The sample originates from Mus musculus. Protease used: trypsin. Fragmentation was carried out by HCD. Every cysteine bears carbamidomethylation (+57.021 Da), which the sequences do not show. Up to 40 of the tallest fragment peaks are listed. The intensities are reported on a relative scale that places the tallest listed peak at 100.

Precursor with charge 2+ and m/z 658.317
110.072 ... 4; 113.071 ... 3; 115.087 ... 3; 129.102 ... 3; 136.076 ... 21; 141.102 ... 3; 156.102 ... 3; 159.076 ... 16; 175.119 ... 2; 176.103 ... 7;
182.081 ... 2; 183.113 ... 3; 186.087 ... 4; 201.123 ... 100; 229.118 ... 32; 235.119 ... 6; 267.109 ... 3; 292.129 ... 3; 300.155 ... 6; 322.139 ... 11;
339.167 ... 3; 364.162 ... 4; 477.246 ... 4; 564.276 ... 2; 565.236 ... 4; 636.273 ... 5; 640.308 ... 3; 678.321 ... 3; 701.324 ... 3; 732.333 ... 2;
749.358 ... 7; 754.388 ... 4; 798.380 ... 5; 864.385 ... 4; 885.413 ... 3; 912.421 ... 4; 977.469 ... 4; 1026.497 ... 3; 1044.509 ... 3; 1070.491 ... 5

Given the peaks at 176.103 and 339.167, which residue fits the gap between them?
It works out to 163.064, which fits tyrosine (Y) (residue mass 163.063).

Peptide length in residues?
The peptide is 11 residues long.

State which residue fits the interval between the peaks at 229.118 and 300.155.
The separation is 71.037, consistent with alanine (A) at residue mass 71.037.

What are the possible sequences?
DIANSPHELYR[Deamidated] (high)

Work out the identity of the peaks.
176.103,y1
339.167,y2
229.118,b2
300.155,b3
864.385,b8
977.469,b9
159.076,y1-NH3
322.139,y2-NH3
701.324,y5-NH3
798.380,y6-NH3
885.413,y7-NH3
1070.491,y9-NH3
201.123,a2
186.087,int AN
235.119,int PH
267.109,int HE
364.162,int PHE
477.246,int PHEL
640.308,int PHELY
110.072,immonium H
136.076,immonium Y

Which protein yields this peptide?
Collagen alpha-2(VI) chain (Col6a2, Q02788), residues 218 to 228.

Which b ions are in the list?
b2, b3, b8 and b9.

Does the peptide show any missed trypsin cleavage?
No missed cleavages.

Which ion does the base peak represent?
The peak at m/z 201.123 is a2: the first 2 residues (DI), charge 1+, minus CO.